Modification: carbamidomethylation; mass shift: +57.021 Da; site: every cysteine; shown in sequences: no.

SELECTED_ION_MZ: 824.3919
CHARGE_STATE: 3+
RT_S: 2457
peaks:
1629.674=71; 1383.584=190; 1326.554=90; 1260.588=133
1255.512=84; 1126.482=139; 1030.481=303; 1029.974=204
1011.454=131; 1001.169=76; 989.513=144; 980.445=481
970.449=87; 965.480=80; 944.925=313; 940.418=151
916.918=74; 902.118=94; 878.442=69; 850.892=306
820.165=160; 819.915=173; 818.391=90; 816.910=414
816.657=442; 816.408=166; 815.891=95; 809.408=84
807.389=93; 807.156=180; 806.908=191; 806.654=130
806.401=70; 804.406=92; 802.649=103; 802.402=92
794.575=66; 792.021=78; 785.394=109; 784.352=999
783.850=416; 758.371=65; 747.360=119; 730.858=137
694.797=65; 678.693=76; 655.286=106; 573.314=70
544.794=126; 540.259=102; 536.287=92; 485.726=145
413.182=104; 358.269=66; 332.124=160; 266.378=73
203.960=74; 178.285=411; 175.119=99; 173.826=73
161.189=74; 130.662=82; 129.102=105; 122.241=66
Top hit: GTGARPYTGKVGAEDADGIDMAYR
Estimated confidence: 90%
Mods: none | Theoretical neutral mass: 2470.1547 Da | Mass error: -0.3 ppm | Explained intensity: 17% | Backbone bonds with an ion: 10 of 23 | Source protein: Alanine--tRNA ligase, cytoplasmic (AARS1, P49588) | Position in protein: 273-296 | Protein's organism: Homo sapiens
Explained peaks:
1383.584 → y(13)
940.418 → y(8)
989.513 → b(10)
1126.482 → y(10)
730.858 → b(15)²⁺
1011.454 → y(9)
544.794 → b(11)²⁺
655.286 → y(5)
540.259 → y(4)
175.119 → y(1)
536.287 → b(11)-NH3²⁺
804.406 → b(8)
818.391 → parent-H2O³⁺
1326.554 → y(12)

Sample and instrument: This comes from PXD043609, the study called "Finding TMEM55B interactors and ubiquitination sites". Sample species: Homo sapiens. The sample: strain: U2OS; material: cells; genotype: overexpression of TMEM55B-GFP; extract: GFP immunoprecipitation, gel bands. Proteolysis: trypsin. Instrument used: Orbitrap Fusion Lumos. Fragmentation used: HCD.